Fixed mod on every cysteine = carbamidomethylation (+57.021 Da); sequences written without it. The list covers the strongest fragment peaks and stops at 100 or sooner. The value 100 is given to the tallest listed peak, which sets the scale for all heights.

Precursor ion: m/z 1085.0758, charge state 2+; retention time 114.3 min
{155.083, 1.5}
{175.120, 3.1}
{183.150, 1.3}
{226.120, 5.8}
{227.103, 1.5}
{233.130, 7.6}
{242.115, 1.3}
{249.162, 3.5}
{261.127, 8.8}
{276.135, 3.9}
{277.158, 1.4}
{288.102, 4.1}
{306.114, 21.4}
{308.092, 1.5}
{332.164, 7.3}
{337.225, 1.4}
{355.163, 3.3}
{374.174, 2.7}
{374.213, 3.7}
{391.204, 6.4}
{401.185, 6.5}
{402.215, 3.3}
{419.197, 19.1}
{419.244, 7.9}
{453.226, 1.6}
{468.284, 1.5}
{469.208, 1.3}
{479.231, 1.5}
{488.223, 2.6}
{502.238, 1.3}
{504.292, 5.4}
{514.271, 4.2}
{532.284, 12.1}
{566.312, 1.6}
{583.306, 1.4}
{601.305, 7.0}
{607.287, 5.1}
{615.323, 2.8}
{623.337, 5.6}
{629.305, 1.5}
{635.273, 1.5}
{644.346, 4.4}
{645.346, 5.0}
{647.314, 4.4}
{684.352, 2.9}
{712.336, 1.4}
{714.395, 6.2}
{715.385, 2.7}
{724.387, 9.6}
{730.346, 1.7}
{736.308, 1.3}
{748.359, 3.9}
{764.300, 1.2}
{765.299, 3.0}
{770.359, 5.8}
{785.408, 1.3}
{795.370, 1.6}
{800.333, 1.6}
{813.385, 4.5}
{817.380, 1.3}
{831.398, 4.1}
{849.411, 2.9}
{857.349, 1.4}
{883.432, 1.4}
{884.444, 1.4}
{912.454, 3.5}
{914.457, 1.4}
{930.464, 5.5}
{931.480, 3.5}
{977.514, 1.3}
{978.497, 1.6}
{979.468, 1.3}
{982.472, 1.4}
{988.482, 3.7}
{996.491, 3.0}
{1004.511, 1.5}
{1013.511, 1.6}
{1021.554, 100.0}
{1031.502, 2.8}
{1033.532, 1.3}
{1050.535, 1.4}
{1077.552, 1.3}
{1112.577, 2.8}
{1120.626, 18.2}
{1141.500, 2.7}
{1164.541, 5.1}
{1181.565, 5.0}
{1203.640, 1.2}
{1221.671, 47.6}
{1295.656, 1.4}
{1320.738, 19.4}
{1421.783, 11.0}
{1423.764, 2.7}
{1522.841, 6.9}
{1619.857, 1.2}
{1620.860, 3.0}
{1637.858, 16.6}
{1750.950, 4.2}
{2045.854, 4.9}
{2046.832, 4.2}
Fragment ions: 175.120 y1, 419.244 y3, 566.312 y4, 623.337 y5, 724.387 y6, 1021.554 y9, 1120.626 y10, 1221.671 y11, 1320.738 y12, 1421.783 y13, 1522.841 y14, 1637.858 y15, 1750.950 y16, 306.114 b3, 419.197 b4, 532.284 b5, 647.314 b6, 748.359 b7, 849.411 b8, 402.215 y3-NH3, 1619.857 y15-H2O, 242.115 b3-CH4SO, 288.102 b3-H2O, 401.185 b4-H2O, 468.284 b5-CH4SO, 514.271 b5-H2O, 629.305 b6-H2O, 730.346 b7-H2O, 785.408 b8-CH4SO, 831.398 b8-H2O, 930.464 b9-H2O, 1031.502 b10-H2O, 391.204 a4, 504.292 a5, 261.127 internal-M[+15.9949]L, 332.164 internal-AM[+15.9949]L, 374.213 internal-M[+15.9949]LI
Proposed sequence: SAM[+15.9949]LIDTTVTVPTVTGFPFR [0.99]
Modifications: oxidation on M3; Precursor mass error: +8.4 ppm; Share of listed intensity explained: 70%; Bonds covered: 14 of 19; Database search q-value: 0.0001; Source protein: Vitellogenin domain-containing protein (IscW_ISCW004526, B7PH02); Taxon: Ixodes scapularis; Measured neutral mass: 2168.137 Da

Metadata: Species in the dataset: Ixodes scapularis and Oryctolagus cuniculus. Sample conditions: extract: urea protein extract, trypsin digest. The proteins were cleaved with trypsin. Acquired on Q Exactive HF.